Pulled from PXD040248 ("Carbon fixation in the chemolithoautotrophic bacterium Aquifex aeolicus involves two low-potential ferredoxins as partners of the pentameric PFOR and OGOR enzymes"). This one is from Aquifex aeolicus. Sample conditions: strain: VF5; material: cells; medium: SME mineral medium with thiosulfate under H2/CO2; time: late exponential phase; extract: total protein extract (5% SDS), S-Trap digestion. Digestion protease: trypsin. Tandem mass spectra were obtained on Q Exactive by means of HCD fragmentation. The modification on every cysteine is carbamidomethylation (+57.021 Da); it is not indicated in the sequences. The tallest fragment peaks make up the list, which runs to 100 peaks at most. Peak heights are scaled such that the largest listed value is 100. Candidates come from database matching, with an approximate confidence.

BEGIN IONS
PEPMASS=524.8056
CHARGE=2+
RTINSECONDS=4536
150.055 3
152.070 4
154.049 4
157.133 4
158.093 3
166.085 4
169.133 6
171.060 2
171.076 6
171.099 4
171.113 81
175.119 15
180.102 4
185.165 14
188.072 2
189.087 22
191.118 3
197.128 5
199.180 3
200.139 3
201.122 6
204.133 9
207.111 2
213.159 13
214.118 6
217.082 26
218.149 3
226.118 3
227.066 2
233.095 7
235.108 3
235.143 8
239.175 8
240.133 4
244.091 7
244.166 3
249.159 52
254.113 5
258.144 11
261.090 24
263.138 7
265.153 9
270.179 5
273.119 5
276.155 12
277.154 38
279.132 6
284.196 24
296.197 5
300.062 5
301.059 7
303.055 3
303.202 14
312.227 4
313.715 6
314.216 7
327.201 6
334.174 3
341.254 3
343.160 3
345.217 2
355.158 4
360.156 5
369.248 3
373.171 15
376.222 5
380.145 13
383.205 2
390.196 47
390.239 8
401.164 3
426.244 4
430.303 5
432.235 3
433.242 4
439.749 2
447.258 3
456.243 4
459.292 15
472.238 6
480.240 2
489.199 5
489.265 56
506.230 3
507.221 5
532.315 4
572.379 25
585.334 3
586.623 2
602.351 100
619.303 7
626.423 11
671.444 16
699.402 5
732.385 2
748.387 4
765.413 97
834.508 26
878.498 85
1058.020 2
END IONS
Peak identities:
y5	602.35
y6	765.41
y7	878.50
b2	171.11
y4	489.27
int(LY-CO)	249.16
y3	390.20
int(LY)	277.15
b3	284.20
y3-NH3	373.17
int(VL-CO)	185.17
int(VL)	213.16
y2	276.16
y2-H2O	258.14
int(LYI)	390.24
int(NE)	244.09
int(VN)	214.12
int(IVN)	327.20
y4-NH3	472.24
int(VLY)	376.22
int(IVNE)	456.24
y6-NH3	748.39
b4	447.26
int(VNE)	343.16
y6 2+	383.21
y7 2+	439.75
Ranking:
1) AVLYIVNEK, almost certain, 99%
Formula: C49H81N11O14
Monoisotopic mass: 1047.5964 Da
Mass error: +0.2 ppm
Explained intensity: 60%
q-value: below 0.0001
Organism: Aquifex aeolicus
Residues whose order the peaks leave open: A1-V2, E8-K9
Likely interfering peptide: SEYVIGVVGK, 2+, precursor 525.80. Ions: y2 204.13, b2 217.08, y3 303.20, b3 380.15, y5 459.29, y6 572.38, y7 671.44, y8 834.51